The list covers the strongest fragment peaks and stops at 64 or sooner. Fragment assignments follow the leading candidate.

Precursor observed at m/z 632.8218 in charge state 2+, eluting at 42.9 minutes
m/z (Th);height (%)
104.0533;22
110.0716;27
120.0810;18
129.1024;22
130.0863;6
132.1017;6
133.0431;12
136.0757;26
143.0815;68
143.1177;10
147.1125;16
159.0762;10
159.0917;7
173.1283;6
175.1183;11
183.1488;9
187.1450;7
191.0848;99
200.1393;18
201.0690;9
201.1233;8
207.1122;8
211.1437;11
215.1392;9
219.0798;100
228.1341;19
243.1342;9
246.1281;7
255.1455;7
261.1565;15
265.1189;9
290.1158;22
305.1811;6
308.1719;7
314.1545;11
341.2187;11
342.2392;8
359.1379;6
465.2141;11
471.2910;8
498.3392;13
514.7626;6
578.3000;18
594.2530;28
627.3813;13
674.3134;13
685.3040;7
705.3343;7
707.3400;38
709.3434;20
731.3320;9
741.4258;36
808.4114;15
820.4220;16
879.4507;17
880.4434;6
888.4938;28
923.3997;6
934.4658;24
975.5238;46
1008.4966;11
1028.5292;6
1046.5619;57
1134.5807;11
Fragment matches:
immonium M: 104.0533
immonium F: 120.0810
y1: 132.1017
internal AS: 159.0762
internal PI-CO: 183.1488
a2: 191.0848
b2-H2O: 201.0690
internal PI: 211.1437
b2: 219.0798
b3: 290.1158
y3: 342.2392
b4-H2O: 359.1379
y4: 498.3392
y5: 627.3813
y6: 741.4258
y7: 888.4938
b8: 923.3997
y8: 975.5238
y9: 1046.5619
Leading candidate: SMASFNERPII [0.99]
Calculated monoisotopic mass: 1263.6282 Da
Share of listed intensity explained: 45%

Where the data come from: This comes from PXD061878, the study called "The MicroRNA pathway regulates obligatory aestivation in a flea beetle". Source species: Psylliodes chrysocephalus. Conditions of this sample: material: whole body, adult females (pool of 4). The enzyme used for digestion was trypsin. The spectra come from Q Exactive, and fragmentation was by HCD.